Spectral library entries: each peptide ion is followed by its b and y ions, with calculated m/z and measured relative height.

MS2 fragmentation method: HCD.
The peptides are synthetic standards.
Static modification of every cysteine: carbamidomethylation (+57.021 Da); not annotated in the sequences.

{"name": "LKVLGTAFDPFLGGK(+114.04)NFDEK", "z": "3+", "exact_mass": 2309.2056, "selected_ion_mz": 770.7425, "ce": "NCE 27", "mz_values": [147.113, 242.186, 276.155, 341.255, 391.182, 447.719, 454.339, 473.274, 476.230, 504.741, 511.360, 521.800, 538.251, 561.283, 595.334, 612.408, 634.817, 651.876, 652.294, 683.344, 740.857, 814.391, 829.967, 830.513, 849.910, 894.432, 900.434, 928.944, 945.540, 951.453, 960.523, 985.486, 1008.474, 1018.036, 1035.021, 1042.593, 1082.557, 1121.559, 1189.662, 1268.627, 1302.746, 1365.680, 1480.707, 1627.775], "intensity_values": [0.070, 0.310, 0.170, 0.200, 0.060, 0.040, 0.120, 0.060, 0.070, 0.150, 0.030, 0.050, 0.060, 0.230, 0.060, 0.050, 0.030, 0.020, 0.110, 0.720, 0.060, 0.080, 0.030, 0.060, 0.080, 0.070, 0.090, 0.360, 0.450, 0.200, 0.030, 0.320, 1.000, 0.100, 0.350, 0.050, 0.030, 0.310, 0.300, 0.040, 0.090, 0.260, 0.070, 0.030], "annotation": ["y1", "b2", "y2", "b3", "y3", "y6^2+", "b4", "b9^2+", "y7^2+", "y8^2+", "b5", "b10^2+", "y4", "y9^2+", "b11^2+", "b6", "y10^2+", "b12^2+", "y5", "y11^2+", "y12^2+", "y13^2+", "b15^2+", "b8", "y14^2+", "y6", "y15^2+", "y16^2+", "b9", "y7", "b17^2+", "y17^2+", "y8", "b18^2+", "y18^2+", "b10", "b19^2+", "y9", "b11", "y10", "b12", "y11", "y12", "y13"]}

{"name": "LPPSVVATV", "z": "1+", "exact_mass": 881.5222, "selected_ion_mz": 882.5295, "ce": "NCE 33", "mz_values": [211.144, 219.134, 308.197, 395.229, 494.297, 593.366, 664.403, 672.393, 765.451, 769.445], "intensity_values": [0.630, 0.030, 0.110, 0.200, 0.440, 0.490, 0.280, 0.090, 0.070, 1.000], "annotation": ["b2", "y2", "b3", "b4", "b5", "b6", "b7", "y7", "b8", "y8"]}

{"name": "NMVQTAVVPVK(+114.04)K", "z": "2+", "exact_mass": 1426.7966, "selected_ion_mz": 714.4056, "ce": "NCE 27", "mz_values": [147.113, 246.091, 345.159, 389.251, 473.218, 574.265, 585.372, 591.864, 645.302, 657.384, 684.440, 744.371, 783.509, 843.439, 854.546, 955.594, 1083.652, 1182.720], "intensity_values": [0.110, 0.560, 0.600, 0.080, 0.090, 0.160, 1.000, 0.190, 0.130, 0.080, 0.530, 0.250, 0.520, 0.210, 0.400, 0.740, 0.760, 0.190], "annotation": ["y1", "b2", "b3", "y2", "b4", "b5", "y4", "y10^2+", "b6", "y11^2+", "y5", "b7", "y6", "b8", "y7", "y8", "y9", "y10"]}